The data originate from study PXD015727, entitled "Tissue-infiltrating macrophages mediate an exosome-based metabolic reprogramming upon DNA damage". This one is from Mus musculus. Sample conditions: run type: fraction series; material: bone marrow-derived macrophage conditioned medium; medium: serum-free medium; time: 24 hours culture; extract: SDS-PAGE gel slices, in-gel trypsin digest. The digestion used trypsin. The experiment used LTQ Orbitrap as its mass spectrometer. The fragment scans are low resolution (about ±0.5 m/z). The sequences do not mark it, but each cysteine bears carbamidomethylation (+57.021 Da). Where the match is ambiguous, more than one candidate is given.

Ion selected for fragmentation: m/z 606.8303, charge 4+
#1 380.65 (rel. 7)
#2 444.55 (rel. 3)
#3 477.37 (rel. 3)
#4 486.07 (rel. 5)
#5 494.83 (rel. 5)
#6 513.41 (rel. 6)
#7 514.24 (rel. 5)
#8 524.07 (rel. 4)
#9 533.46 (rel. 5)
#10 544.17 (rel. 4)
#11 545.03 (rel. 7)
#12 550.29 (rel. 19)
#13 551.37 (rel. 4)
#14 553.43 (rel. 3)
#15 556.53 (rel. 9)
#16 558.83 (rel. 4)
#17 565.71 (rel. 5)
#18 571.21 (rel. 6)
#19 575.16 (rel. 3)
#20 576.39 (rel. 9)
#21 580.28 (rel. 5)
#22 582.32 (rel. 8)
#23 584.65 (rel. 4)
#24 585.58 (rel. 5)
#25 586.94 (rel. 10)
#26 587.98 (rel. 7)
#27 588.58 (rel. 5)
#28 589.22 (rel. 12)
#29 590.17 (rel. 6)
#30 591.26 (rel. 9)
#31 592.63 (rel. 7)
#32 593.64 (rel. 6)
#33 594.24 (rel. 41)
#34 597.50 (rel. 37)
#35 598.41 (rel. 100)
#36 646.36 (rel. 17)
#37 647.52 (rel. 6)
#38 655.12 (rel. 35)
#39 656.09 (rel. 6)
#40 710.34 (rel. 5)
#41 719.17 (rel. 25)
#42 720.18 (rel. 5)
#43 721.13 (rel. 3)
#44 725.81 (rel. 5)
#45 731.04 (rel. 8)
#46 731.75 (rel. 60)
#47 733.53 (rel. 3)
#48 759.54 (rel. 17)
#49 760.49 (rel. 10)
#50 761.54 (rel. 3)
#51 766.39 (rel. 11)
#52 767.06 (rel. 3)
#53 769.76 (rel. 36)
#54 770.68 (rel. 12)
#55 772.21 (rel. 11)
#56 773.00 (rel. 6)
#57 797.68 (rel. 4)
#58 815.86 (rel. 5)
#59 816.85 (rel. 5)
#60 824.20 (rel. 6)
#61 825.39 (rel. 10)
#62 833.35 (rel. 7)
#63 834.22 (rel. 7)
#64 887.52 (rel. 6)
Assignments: 556.53: y5, 597.50: y10++, 655.12: y11++ +D, 719.17: y12++ +Q, 769.76: y13++ +T, 766.39: y19+++, 533.46: b4, 646.36: b5 +L, 759.54: b6 +L, 887.52: b7 +Q, 647.52: b5 isotope, 760.49: b6 isotope
Ranked matches:
1. KM[Oxidation]QELLQTQDFSKFQALKPK 99%
Modifications: oxidation on M2 | Elemental formula: C109H178N28O32S | Theoretical neutral mass: 2423.2883 Da | Precursor mass error: +1.6 ppm | Explained intensity: 30% | Backbone bonds with an ion: 9 of 19 | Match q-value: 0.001 | Protein's organism: Mus musculus | Neutral mass: 2423.292 Da | Order taken from the database: M2-E4, F11-Q15, A16-K20